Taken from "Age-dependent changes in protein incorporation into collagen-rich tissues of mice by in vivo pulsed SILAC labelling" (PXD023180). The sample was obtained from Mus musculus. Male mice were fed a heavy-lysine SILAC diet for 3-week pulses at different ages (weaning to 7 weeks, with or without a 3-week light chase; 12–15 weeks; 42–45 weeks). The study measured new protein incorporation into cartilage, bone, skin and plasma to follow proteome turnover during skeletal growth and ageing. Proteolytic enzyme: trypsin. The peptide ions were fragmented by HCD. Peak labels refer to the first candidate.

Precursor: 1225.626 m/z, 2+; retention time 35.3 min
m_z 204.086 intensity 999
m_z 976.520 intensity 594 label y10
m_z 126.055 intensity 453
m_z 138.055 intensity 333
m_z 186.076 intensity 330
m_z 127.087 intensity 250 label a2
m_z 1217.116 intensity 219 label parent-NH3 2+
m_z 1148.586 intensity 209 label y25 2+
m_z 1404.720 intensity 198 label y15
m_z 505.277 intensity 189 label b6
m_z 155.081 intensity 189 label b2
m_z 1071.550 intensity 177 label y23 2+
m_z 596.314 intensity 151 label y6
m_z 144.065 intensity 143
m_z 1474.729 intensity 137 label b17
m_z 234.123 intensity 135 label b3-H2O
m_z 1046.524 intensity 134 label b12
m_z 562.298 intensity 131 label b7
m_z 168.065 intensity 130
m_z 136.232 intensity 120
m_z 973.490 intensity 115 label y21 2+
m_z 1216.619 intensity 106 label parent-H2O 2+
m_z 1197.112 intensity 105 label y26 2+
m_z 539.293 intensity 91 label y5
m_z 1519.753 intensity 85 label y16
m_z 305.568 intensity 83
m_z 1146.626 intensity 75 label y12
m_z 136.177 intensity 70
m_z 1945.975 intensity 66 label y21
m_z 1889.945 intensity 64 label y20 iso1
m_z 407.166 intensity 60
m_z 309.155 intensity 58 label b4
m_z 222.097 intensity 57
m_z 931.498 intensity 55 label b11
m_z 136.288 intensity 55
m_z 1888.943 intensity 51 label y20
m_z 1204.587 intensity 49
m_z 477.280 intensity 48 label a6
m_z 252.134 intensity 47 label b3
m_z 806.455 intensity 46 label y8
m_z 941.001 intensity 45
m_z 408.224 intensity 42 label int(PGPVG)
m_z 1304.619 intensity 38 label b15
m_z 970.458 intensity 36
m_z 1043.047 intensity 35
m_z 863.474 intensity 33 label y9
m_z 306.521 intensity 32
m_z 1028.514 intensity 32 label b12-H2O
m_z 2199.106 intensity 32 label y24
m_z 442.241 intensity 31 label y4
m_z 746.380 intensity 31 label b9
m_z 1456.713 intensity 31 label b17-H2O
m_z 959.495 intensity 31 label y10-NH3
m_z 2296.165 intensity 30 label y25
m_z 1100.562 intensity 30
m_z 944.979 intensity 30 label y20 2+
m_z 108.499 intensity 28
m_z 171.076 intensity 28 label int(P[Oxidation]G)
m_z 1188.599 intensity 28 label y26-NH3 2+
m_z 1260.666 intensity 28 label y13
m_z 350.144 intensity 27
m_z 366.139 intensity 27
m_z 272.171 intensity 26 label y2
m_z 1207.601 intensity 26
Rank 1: GPPGPVGPSGKDGSNGIP[Oxidation]GPIGPP[Oxidation]GPR
How sure: 0.75
Precursor neutral mass: 2449.237 Da